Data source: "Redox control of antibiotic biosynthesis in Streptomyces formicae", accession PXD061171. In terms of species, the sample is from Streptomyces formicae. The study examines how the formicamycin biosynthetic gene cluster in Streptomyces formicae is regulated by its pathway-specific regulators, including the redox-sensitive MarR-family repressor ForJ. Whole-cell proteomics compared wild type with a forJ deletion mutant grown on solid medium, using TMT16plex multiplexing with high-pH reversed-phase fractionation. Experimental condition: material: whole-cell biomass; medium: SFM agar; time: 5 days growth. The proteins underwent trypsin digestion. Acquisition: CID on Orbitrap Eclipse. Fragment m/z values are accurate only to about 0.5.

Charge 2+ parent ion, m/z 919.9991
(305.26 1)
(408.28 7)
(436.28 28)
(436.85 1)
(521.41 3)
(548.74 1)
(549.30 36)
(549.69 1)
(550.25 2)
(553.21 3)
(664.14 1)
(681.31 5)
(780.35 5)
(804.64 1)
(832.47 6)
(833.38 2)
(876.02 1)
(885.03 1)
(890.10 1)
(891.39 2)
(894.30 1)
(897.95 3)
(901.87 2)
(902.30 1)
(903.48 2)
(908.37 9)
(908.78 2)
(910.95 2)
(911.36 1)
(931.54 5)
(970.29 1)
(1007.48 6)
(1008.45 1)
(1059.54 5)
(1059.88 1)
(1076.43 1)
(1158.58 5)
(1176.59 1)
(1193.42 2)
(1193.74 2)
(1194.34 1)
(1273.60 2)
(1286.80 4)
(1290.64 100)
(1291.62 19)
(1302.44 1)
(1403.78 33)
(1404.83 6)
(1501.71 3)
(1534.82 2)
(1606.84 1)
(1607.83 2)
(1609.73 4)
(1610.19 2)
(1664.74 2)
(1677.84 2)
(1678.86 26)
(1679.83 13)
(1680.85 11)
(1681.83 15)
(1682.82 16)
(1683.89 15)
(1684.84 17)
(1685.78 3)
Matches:
#1 [TMTpro]-MLPWVQVQGGTYR	99%
Modifications: a TMTpro tag on the N-terminus | Formula: C78[13C]7H132N20[15N]2O21S | Calculated mass: 1837.9834 Da | Matched intensity: 64% | Bond coverage: 9 of 12 | Protein: cAMP-binding proteins-catabolite gene activator and regulatory subunit of cAMP-dependent protein kinase (KY5_5379, A0A291QFU9) | Protein positions: 47-59 | Protein's organism: Streptomyces formicae | Order taken from the database: G9-T11, Y12-R13
Peaks accounted for: 408.28 a1; 436.28 b1; 521.41 a2; 549.30 b2; 553.21 y5; 681.31 y6; 780.35 y7; 832.47 b4; 833.38 b4 13C; 908.37 y8; 910.95 precursor-H2O++; 931.54 b5; 1007.48 y9; 1008.45 y9 13C; 1059.54 b6; 1158.58 b7; 1193.74 y10; 1273.60 y11-NH3; 1286.80 b8; 1290.64 y11; 1291.62 y11 13C; 1403.78 y12; 1404.83 y12 13C; 1501.71 b11